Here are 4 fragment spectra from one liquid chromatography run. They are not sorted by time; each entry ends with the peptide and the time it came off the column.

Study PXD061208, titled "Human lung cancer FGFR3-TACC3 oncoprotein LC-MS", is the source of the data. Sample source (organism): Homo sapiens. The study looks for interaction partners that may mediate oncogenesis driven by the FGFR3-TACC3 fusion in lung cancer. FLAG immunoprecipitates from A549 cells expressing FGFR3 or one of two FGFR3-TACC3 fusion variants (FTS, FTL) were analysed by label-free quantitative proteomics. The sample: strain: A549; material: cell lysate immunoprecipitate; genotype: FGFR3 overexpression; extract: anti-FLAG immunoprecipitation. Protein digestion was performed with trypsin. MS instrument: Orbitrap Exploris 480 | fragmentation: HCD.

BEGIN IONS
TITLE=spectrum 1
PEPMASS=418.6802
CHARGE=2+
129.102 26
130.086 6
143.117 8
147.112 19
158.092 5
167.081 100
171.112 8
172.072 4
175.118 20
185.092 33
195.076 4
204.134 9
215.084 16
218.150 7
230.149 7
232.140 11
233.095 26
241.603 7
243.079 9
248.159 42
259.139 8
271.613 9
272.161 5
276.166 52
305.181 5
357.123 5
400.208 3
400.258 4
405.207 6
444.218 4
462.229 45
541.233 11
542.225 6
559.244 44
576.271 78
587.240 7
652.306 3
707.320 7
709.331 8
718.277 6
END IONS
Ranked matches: {"EMNGETR": 0.99}
Labelled peaks: [(158.09, "y1-NH3+"), (172.07, "internal NG"), (175.12, "y1+"), (233.10, "a2+"), (243.08, "b2-H2O+"), (259.14, "y2-NH3+"), (276.17, "y2+"), (357.12, "b3-H2O+"), (405.21, "y3+"), (444.22, "y4-H2O+"), (462.23, "y4+"), (559.24, "y5-NH3+"), (576.27, "y5+")]
Elution time: 4.6 minutes

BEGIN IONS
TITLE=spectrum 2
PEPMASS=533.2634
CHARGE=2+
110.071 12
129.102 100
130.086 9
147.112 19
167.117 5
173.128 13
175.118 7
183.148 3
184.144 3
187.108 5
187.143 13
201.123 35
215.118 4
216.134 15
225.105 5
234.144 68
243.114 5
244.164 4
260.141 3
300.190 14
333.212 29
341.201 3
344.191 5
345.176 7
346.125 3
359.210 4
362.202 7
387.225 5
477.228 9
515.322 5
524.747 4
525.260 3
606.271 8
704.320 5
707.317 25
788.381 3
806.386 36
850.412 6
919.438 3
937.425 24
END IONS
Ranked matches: {"KMVTEDQSK": 0.99}
Labelled peaks: [(129.10, "y1-H2O+"), (130.09, "y1-NH3+"), (147.11, "y1+"), (173.13, "internal VT-CO"), (201.12, "internal VT"), (216.13, "y2-H2O+"), (234.14, "y2+"), (243.11, "b2-NH3+"), (260.14, "b2+"), (341.20, "b3-H2O+"), (344.19, "y3-H2O+"), (345.18, "y3-NH3+"), (346.13, "internal TED"), (359.21, "b3+"), (362.20, "y3+"), (477.23, "y4+"), (524.75, "parent-NH3++"), (606.27, "y5+"), (704.32, "b6+"), (707.32, "y6+"), (788.38, "y7-H2O+"), (806.39, "y7+"), (937.43, "y8+")]
Elution time: 10.3 minutes

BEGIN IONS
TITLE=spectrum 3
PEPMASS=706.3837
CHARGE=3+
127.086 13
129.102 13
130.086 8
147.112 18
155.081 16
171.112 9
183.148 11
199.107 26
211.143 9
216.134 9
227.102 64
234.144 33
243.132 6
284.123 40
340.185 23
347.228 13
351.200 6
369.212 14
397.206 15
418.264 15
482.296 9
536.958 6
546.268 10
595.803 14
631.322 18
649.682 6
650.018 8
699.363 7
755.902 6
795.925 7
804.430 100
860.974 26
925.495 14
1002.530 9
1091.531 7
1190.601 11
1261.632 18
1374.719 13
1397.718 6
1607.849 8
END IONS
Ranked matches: {"LGPEIPLAMDRFPYVALSK": 0.99}
Labelled peaks: [(127.09, "internal GP-CO"), (129.10, "y1-H2O+"), (130.09, "y1-NH3+"), (147.11, "y1+"), (155.08, "internal GP"), (171.11, "b2+"), (183.15, "internal IP-CO"), (199.11, "internal PE-CO"), (211.14, "internal IP"), (216.13, "y2-H2O+"), (227.10, "internal PE"), (234.14, "y2+"), (243.13, "internal EI"), (284.12, "internal GPE"), (340.19, "internal PEI"), (347.23, "y3+"), (369.21, "a4+"), (397.21, "b4+"), (418.26, "y4+"), (649.68, "y17+++"), (650.02, "y17+++ M+1"), (699.36, "y12++"), (755.90, "y13++"), (795.93, "y14-NH3++"), (804.43, "y14++"), (860.97, "y15++"), (925.50, "y16++"), (1002.53, "y18++"), (1397.72, "y12+"), (1607.85, "y14+")]
Elution time: 50.8 minutes

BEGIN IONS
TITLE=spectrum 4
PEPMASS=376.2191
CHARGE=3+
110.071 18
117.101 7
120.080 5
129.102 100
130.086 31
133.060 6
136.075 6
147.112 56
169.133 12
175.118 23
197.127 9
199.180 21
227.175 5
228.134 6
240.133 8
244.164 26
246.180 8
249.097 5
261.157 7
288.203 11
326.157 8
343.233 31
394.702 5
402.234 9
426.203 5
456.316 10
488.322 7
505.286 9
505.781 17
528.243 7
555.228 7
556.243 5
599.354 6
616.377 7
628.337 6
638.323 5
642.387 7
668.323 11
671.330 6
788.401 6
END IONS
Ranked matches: {"VQEKADIPVK": 0.99}
Labelled peaks: [(129.10, "y1-H2O+"), (130.09, "y1-NH3+"), (147.11, "y1+"), (228.13, "b2+"), (246.18, "y2+"), (343.23, "y3+"), (456.32, "y4+"), (505.29, "y9-H2O++"), (505.78, "y9-NH3++"), (671.33, "b6+")]
Elution time: 19.3 minutes